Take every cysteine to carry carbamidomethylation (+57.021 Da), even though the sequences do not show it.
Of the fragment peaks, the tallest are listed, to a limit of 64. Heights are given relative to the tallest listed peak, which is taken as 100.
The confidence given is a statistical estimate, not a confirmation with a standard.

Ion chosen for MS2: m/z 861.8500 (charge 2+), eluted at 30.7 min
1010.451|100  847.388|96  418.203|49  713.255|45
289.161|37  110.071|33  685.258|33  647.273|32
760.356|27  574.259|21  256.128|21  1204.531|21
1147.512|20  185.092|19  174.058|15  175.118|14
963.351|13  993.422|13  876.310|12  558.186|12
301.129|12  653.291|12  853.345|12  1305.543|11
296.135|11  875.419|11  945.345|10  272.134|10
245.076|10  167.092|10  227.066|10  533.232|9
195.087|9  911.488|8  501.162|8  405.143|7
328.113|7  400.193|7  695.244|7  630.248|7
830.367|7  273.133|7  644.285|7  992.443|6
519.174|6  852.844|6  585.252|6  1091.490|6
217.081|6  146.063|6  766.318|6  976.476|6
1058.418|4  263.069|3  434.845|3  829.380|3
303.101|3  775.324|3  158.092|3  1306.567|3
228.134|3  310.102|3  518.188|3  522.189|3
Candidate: (ac)-MEDTGHYSINDENR [99%]
Formula: C69H103N21O29S
Theoretical neutral mass: 1721.6951 Da
Precursor error: -5.6 ppm
Matched intensity: 87%
Cleavages seen: 13 of 13
Protein: DDB1- and CUL4-associated factor 8 (DCAF8, Q5TAQ9)
Precursor neutral mass: 1721.685 Da
Residues the ladder does not order: none
Ions assigned: 1010.451 is y8 | 847.388 is y7 | 418.203 is y3 | 713.255 is b6 | 289.161 is y2 | 110.071 is Imm-H | 685.258 is a6 | 647.273 is y5 | 760.356 is y6 | 574.259 is y9^2 | 1204.531 is y10 | 1147.512 is y9 | 174.058 is b1 | 175.118 is y1 | 963.351 is b8 | 993.422 is y8-17 | 876.310 is b7 | 558.186 is b5-18 | 301.129 is int(HY) | 653.291 is y11^2 | 853.345 is parent-17^2 | 296.135 is int(TGH) | 945.345 is b8-18 | 272.134 is y2-17 | 245.076 is int(ED) | 167.092 is int(GH-28) | 227.066 is int(ED-18) | 533.232 is y4 | 195.087 is int(GH) | 501.162 is b4-18 | 400.193 is y3-18 | 695.244 is b6-18 | 630.248 is y5-17 | 830.367 is y7-17 | 273.133 is int(HY-28) | 644.285 is y11-18^2 | 992.443 is y8-18 | 519.174 is b4 | 852.844 is parent-18^2 | 217.081 is int(DT) | 146.063 is a1 | 766.318 is y13-18^2 | 1058.418 is b9-18 | 829.380 is y7-18 | 303.101 is b2 | 775.324 is y13^2 | 158.092 is y1-17 | 228.134 is int(IN)

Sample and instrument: The sample analysed here came from Homo sapiens. Fragmentation was done with HCD.